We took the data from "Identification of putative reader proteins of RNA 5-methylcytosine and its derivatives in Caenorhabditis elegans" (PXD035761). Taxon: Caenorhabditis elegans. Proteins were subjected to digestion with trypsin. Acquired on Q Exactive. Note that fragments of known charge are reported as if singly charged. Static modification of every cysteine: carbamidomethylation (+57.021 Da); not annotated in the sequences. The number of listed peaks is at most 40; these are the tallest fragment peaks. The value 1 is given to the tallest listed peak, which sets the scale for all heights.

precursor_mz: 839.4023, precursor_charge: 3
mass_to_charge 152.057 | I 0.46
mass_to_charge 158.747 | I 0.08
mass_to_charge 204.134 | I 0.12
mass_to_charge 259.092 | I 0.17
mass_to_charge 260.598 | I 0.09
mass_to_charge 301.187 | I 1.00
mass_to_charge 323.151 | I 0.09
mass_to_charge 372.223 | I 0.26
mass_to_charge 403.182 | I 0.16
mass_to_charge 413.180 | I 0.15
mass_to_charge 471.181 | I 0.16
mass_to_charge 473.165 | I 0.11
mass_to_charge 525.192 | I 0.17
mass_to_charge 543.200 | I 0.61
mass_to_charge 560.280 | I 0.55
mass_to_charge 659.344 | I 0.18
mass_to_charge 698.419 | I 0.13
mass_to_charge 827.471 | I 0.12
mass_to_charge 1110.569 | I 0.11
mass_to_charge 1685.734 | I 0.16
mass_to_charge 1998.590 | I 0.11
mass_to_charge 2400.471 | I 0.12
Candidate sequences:
#1 EEMSQLTGQNSGDVNVEINVAPGK (confidence 90%)
PTMs: none
Chemical formula: C103H170N30O41S
Error: -0.4 ppm
Source protein: Keratin, type I cytoskeletal 9 (KRT9, P35527)
Location: 294-317
Species: Homo sapiens
Observed mass: 2515.185 Da
Fragment matches: y2 at 204.13; b2 at 259.09; y3 at 301.19; y4 at 372.22; y7 at 698.42